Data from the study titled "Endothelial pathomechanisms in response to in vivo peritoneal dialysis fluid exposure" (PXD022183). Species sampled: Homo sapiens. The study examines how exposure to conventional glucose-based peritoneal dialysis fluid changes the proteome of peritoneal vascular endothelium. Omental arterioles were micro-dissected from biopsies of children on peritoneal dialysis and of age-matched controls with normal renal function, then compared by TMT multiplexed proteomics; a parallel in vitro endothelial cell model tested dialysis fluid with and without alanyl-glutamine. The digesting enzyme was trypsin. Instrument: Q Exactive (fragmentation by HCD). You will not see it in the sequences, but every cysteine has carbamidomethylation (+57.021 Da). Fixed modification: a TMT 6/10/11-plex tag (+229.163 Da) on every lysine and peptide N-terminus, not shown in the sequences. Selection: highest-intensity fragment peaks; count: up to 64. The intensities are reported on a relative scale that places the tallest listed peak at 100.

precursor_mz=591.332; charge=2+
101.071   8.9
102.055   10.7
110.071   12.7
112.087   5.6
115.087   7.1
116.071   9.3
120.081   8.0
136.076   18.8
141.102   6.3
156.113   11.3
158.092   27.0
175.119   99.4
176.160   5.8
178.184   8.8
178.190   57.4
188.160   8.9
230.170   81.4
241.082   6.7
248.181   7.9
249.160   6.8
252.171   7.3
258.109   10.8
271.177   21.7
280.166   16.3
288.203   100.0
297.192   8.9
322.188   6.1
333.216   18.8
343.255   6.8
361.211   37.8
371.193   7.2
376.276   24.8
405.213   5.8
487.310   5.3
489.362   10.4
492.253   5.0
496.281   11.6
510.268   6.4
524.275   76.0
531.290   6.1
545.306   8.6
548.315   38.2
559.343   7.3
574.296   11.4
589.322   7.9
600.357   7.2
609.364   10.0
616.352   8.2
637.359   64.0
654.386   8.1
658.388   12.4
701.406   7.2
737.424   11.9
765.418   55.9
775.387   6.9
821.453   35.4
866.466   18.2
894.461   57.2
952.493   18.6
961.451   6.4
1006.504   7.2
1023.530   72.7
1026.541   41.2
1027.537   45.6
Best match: MYIQELR (prob. 0.99)
PTMs: only the fixed ones; Chemical formula: C50[13C]4H89N12[15N]O14S; Theoretical neutral mass: 1180.6477 Da; Bond coverage: 6 of 6; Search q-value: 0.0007; Taxon: Homo sapiens; Observed mass: 1180.649 Da; Termini: one end was not made by the enzyme; Stretches of unproven order: none
Assigned peaks: 175.119 y1 +R, 288.203 y2 +L, 545.306 y4 +QE, 658.388 y5 +I, 821.453 y6 +Y, 361.211 b1 +M, 524.275 b2 +Y, 637.359 b3 +I, 765.418 b4 +Q, 894.461 b5 +E, 158.092 y1-17, 271.177 y2-17, 333.216 a1, 496.281 a2, 609.364 a3, 737.424 a4, 866.466 a5, 258.109 internal QE, 371.193 internal IQE, 405.213 internal YIQ, 101.071 Imm-Q, 102.055 Imm-E, 112.087 Imm-R-17, 136.076 Imm-Y, 230.170 whole tag